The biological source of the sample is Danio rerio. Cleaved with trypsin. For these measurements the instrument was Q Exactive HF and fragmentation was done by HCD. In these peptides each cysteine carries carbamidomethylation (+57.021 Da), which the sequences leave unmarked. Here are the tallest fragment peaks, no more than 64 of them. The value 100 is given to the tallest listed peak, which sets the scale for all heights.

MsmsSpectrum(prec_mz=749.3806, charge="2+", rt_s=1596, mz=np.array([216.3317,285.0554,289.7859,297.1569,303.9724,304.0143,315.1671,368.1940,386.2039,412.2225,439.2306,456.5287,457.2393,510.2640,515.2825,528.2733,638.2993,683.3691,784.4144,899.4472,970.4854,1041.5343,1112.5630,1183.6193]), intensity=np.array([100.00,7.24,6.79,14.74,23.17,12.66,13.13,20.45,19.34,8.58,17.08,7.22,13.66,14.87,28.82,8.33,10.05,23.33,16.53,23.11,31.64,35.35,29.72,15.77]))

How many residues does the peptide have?
The peptide has 17 residues.

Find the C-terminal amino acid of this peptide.
Lysine, K.

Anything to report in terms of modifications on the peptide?
None.

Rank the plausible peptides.
AATAAAAADTPAPAAEK
Conf.: 99%
Other contenders: none in contention

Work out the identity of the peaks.
515.2825 (y5); 683.3691 (y7); 784.4144 (y8); 899.4472 (y9); 970.4854 (y10); 1041.5343 (y11); 1112.5630 (y12); 315.1671 (b4); 386.2039 (b5); 457.2393 (b6); 528.2733 (b7); 297.1569 (b4-H2O); 368.1940 (b5-H2O); 439.2306 (b6-H2O); 510.2640 (b7-H2O)

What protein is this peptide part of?
Synaptic vesicle membrane protein VAT-1 homolog (vat1, Q8JFV8), residues 46 to 62.

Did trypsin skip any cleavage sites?
None.

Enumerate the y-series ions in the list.
y5, y7, y8, y9, y10, y11 and y12.

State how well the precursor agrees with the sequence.
m/z (calc) = 749.3808; error = -0.3 ppm.